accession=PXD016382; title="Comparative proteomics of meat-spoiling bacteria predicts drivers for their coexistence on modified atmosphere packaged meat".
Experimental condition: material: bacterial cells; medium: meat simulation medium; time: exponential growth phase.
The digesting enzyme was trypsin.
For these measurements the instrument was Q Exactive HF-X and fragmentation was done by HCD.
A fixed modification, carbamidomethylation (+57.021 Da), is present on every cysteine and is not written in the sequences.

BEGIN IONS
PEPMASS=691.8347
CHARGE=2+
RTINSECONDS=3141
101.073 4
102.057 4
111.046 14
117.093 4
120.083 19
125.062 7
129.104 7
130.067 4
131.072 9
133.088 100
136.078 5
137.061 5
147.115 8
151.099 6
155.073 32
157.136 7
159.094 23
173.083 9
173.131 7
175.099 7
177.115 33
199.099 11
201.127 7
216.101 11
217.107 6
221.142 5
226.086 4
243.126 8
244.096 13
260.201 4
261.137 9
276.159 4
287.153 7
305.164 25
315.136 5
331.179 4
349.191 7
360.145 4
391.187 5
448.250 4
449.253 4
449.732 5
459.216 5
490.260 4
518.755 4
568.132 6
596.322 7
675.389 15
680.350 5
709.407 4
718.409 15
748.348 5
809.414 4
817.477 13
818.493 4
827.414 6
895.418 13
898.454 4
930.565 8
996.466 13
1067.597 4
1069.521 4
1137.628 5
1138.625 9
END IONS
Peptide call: LSWTFEEVDEK, firm, 99%
Modified residues: none | Molecular formula: C63H91N13O22 | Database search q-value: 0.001 | Protein: Glutamate dehydrogenase (gdhA, A0A1D2LUZ6) | Location: 394-404
Explained peaks: 147.115 = y1, 276.159 = y2, 391.187 = y3, 490.260 = y4, 748.348 = y6, 895.418 = y7, 996.466 = y8, 201.127 = b2, 129.104 = y1-18, 173.131 = a2, 102.057 = immonium E, 120.083 = immonium F, 159.094 = immonium W
Probably co-isolated: VVHGGETFASSALVTEEVLK (3+, m/z 691.71): 260.201 = y2, 680.350 = b7, 718.409 = y6, 817.477 = y7, 827.414 = b8, 898.454 = b9, 930.565 = y8